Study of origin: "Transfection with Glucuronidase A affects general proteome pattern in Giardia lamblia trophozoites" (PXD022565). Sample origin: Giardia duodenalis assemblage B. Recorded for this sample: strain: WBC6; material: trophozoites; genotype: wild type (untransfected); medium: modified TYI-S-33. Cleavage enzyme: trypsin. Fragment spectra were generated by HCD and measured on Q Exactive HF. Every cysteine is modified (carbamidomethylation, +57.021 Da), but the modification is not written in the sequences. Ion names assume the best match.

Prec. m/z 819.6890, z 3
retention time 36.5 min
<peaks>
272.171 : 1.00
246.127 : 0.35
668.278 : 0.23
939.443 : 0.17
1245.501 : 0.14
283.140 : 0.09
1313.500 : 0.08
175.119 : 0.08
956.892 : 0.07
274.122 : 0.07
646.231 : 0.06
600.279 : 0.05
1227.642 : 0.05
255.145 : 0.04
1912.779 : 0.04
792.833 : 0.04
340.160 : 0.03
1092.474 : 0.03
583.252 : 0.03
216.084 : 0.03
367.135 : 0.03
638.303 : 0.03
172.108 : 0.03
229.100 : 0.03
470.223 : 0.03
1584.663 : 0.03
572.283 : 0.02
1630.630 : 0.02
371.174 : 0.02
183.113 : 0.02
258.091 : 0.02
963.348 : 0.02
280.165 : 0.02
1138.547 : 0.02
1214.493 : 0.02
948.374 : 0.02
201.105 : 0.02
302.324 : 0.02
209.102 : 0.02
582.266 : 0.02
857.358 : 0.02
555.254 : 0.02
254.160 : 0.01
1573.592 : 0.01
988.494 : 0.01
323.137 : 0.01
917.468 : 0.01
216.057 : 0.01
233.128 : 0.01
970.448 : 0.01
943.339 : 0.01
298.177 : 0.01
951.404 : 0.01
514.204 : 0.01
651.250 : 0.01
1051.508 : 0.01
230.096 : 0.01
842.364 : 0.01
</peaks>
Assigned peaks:
- y1 +R, 175.119
- y2 +P, 272.171
- y5 +HND, 638.303
- y8 +PGF, 939.443
- y8^2, 470.223
- y10 +CD, 1214.493
- y13 +PCI, 1584.663
- y13^2, 792.833
- y16^2 +GPY, 951.404
- y19^2 +PGQ, 1092.474
- b2 +CL, 274.122
- b3 +P, 371.174
- b9, 970.448
- y2-H2O, 254.160
- y2-NH3, 255.145
- a2, 246.127
- int. PC-CO, 230.096
- int. PC, 258.091
- int. PGQ, 283.140
- int. PGQG, 340.160
- int. HND, 367.135
- int. FHND, 514.204
- int. PGQGPY, 600.279
- int. PCICD, 646.231
- int. PGFHND, 668.278
Ranking:
- CLPGQGPYPCICDPGFHNDPR [near certain]
PTMs: only the fixed ones
Chemical formula: C105H153N31O32S3
Calculated monoisotopic mass: 2456.0460 Da
Share of listed intensity explained: 74%
Backbone bonds with an ion: 10 of 20
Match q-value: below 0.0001
Observed mass: 2456.045 Da